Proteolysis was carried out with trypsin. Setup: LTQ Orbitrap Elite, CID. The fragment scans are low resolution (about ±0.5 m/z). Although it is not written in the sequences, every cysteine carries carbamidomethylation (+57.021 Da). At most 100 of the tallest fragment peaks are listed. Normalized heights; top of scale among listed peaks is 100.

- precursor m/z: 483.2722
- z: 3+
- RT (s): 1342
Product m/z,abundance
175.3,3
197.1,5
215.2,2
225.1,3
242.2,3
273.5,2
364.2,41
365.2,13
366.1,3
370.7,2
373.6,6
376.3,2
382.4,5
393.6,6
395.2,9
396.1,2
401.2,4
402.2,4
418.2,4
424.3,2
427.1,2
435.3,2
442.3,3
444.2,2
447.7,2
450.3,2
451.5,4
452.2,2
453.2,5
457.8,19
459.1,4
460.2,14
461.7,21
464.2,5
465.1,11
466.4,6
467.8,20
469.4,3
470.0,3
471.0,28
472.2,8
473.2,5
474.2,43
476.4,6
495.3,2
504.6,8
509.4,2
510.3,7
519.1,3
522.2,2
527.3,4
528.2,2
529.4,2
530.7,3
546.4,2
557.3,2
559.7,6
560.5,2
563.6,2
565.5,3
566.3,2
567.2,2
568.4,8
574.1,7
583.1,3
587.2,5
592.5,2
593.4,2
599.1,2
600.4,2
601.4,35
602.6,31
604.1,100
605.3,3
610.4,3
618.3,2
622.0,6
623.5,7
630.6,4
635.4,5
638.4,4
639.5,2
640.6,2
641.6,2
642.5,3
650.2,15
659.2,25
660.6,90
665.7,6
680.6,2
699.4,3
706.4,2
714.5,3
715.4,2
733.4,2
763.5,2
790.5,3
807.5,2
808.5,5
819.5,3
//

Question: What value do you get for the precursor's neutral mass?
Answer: Taking the proton mass 1.00728 off the m/z and then multiplying by 3 gives 1446.795 Da.

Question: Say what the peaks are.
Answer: [(242.2, "b(2)"), (395.2, "y(3)"), (396.1, "y(3) iso1"), (460.2, "y(8)-NH3^2 or y(8)-H2O^2"), (510.3, "y(4)"), (604.1, "y(11)^2"), (638.4, "y(5)"), (639.5, "y(5) iso1"), (660.6, "y(12)^2"), (808.5, "y(7)")]

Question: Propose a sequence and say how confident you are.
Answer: KIAQAQGLKDGYR
Assignment confidence: near certain
Competing matches: nothing close

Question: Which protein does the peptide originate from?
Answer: Adenosine 5'-monophosphoramidase HINT2 (Hint2, Q9D0S9), residues 120 to 132.

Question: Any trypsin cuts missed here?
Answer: It contains 2, located after K1 and K9.

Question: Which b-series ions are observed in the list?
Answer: b2.